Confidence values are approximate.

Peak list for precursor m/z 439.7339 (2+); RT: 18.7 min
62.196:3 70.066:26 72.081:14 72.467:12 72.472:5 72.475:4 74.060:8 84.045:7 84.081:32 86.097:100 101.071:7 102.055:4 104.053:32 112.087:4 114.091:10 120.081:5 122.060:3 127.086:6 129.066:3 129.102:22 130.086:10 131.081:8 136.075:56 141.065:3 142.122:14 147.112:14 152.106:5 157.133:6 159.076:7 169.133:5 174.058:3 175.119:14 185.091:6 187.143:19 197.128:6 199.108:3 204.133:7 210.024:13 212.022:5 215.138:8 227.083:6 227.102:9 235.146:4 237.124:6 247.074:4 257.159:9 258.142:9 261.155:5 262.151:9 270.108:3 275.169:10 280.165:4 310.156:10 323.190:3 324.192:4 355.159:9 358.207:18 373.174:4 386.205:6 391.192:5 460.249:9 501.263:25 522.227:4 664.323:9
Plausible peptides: {"LTYPEQK": "good"}
Formula: C40H63N9O13; Precursor mass error: -1.5 ppm; Intensity explained: 58%; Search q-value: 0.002; Source protein: Methylenetetrahydrofolate--tRNA-(uracil-5-)-methyltransferase TrmFO (trmFO, A0A0K2G6Q1); Residues: 284-290; Precursor neutral mass: 877.453 Da; Order not fixed by the main ion series: L1-T2, P4-E5
Interpreted peaks:
62.196 3 none
70.066 26 Imm-P
72.081 14 none
72.467 12 none
72.472 5 none
72.475 4 none
74.060 8 Imm-T
84.045 7 Imm-E-H2O
84.081 32 Imm-K-NH3
86.097 100 Imm-L/I
101.071 7 Imm-Q
102.055 4 Imm-E
104.053 32 none
112.087 4 none
114.091 10 none
120.081 5 none
122.060 3 none
127.086 6 none
129.066 3 none
129.102 22 y1-H2O
130.086 10 y1-NH3
131.081 8 none
136.075 56 Imm-Y
141.065 3 none
142.122 14 none
147.112 14 y1
152.106 5 none
157.133 6 none
159.076 7 none
169.133 5 none
174.058 3 none
175.119 14 none
185.091 6 none
187.143 19 a2
197.128 6 b2-H2O
199.108 3 internal PE-CO
204.133 7 none
210.024 13 none
212.022 5 none
215.138 8 b2
227.083 6 none
227.102 9 internal PE
235.146 4 none
237.124 6 none
247.074 4 none
257.159 9 y2-H2O
258.142 9 y2-NH3
261.155 5 none
262.151 9 none
270.108 3 none
275.169 10 y2
280.165 4 none
310.156 10 none
323.190 3 none
324.192 4 none
355.159 9 internal PEQ
358.207 18 none
373.174 4 none
386.205 6 y3-H2O
391.192 5 none
460.249 9 none
501.263 25 y4
522.227 4 none
664.323 9 y5

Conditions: The sample under study is from Nitrospira moscoviensis. The sample: run type: fraction series; strain: M-1; genome: NZ_CP011801.1; material: cells; medium: NOB mineral salts medium with nitrite; setting: membrane bioreactor, steady state; extract: soluble protein fraction, high pH reversed-phase fractionated; fraction: high pH fraction 2. The peptides come from proteins digested with trypsin. For these measurements the instrument was Q Exactive.